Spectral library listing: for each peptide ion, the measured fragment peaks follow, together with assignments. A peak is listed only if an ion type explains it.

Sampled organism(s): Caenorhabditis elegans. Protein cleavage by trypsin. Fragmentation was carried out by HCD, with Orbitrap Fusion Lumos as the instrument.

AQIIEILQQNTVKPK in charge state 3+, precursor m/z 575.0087
129.102 102 y1-18
147.113 71 y1
183.077 386 b2-17
199.181 341 II-28 internal
200.104 999 b2
201.125 65 TV internal
215.140 152 IE-28 internal
226.156 104 y2-18
227.176 264 II internal
242.151 91 QI internal
243.135 313 IE internal
244.167 493 y2
313.189 150 b3
356.220 439 IIE internal
372.263 235 y3
463.265 129 y8-17(2+)
469.305 176 IIEI internal
528.318 184 y9(2+)
572.375 63 y5
584.859 184 y10(2+)
640.374 87 y11-18(2+)
649.380 332 y11(2+)
686.422 186 y6
705.925 421 y12(2+)
762.466 361 y13(2+)
797.454 121 y7-17
814.483 308 y7
817.990 98 y14-17(2+)
925.517 173 y8-17
942.544 444 y8
1038.606 96 y9-17
1055.627 508 y9
1168.706 188 y10
1297.759 189 y11
Match probability: 0.99

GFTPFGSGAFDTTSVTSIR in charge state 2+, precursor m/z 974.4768
120.081 76 immonium F
175.119 151 y1
177.102 237 a2
181.097 53 TP-18 internal
199.108 47 TP internal
205.098 215 b2
217.134 449 PF-28 internal
245.129 238 PF internal
273.121 43 GSGA internal
288.135 66 b3-18
288.204 46 y2
302.151 199 PFG internal
306.146 128 b3
328.167 102 FTP-18 internal
346.177 57 FTP internal
375.236 117 y3
389.185 82 PFGS internal
446.207 40 PFGSG internal
476.285 217 y4
517.241 75 PFGSGA internal
532.257 36 b5-18
575.353 67 y5
589.278 35 b6-18
662.385 133 y6
676.313 41 b7-18
763.433 196 y7
773.383 39 y15(2+)
804.377 43 b9-18
812.906 92 y16-18(2+)
821.911 568 y16(2+)
863.428 91 y17-18(2+)
864.480 637 y8
872.430 76 y17(2+)
872.938 102 y17(2+) M+1
979.508 519 y9
1109.559 33 y10-17
1126.577 728 y10
1197.613 303 y11
1236.633 35 y12-18
1254.636 732 y12
1323.660 38 y13-18
1341.668 457 y13
1380.674 90 y14-18
1398.688 999 y14
1527.735 37 y15-18
1545.758 331 y15
1625.795 68 y16-17
1642.809 416 y16
Match probability: 0.99